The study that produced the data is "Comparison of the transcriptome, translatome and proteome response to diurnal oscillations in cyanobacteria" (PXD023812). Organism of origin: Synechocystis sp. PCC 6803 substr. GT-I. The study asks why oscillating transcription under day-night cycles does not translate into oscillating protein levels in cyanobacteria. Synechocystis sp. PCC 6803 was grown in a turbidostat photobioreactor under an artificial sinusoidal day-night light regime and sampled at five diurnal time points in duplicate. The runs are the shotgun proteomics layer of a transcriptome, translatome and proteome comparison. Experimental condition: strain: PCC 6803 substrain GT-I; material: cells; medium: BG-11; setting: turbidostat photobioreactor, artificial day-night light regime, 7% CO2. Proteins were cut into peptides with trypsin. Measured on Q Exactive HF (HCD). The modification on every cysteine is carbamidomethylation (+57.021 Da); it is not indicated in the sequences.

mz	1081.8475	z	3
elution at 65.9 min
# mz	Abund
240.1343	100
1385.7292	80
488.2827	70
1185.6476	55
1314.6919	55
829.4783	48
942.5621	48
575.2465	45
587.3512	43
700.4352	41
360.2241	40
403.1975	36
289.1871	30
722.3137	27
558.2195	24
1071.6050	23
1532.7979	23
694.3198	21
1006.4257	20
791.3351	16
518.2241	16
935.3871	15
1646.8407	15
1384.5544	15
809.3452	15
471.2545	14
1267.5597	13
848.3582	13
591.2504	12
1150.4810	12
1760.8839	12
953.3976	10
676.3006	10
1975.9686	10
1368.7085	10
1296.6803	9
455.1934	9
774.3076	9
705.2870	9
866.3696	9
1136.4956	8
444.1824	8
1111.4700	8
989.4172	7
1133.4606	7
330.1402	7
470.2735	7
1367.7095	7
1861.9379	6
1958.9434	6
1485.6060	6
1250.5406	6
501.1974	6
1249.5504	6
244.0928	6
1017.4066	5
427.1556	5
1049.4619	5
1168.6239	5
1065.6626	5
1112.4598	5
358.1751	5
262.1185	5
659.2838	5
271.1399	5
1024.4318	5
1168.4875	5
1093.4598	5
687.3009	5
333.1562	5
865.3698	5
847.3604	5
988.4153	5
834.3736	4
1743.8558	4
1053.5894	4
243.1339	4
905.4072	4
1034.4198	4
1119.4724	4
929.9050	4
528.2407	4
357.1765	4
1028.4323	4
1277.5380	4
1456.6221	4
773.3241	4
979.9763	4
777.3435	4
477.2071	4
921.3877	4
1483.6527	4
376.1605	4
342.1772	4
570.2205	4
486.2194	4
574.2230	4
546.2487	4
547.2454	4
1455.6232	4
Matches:
- VNYNGFSGSAS[+27.9949]GVNTNNFAENELELVQAAAK (25%)
- VNYNGFS[+27.9949]GSASGVNTNNFAENELELVQAAAK (25%)
- VNYNGFSGS[+27.9949]ASGVNTNNFAENELELVQAAAK (25%)
Peak assignments, taking the likeliest candidate: y13 at 1385.7292; y5 at 488.2827; y11 at 1185.6476; y12 at 1314.6919; y8 at 829.4783; y9 at 942.5621; y6 at 587.3512; y7 at 700.4352; y4 at 360.2241; y3 at 289.1871; y10 at 1071.6050; y14 at 1532.7979; y15 at 1646.8407; y5-NH3 at 471.2545; y16 at 1760.8839; y18 at 1975.9686; y13-NH3 at 1368.7085; y12-H2O at 1296.6803; int. NTNN at 444.1824; int. NTN at 330.1402; y13-H2O at 1367.7095; y17 at 1861.9379; y18-NH3 at 1958.9434; b13-H2O at 1250.5406; int. EN at 244.0928; y11-NH3 at 1168.6239; b11 at 1112.4598; int. NF at 262.1185; int. GVN at 271.1399; int. NFA at 333.1562; y16-NH3 at 1743.8558; y10-H2O at 1053.5894; int. EL at 243.1339; int. NEL at 357.1765; y18-NH3++ at 979.9763; int. TNNF at 477.2071; b15 at 1483.6527; int. NNF at 376.1605; int. QAAA at 342.1772; int. ENEL at 486.2194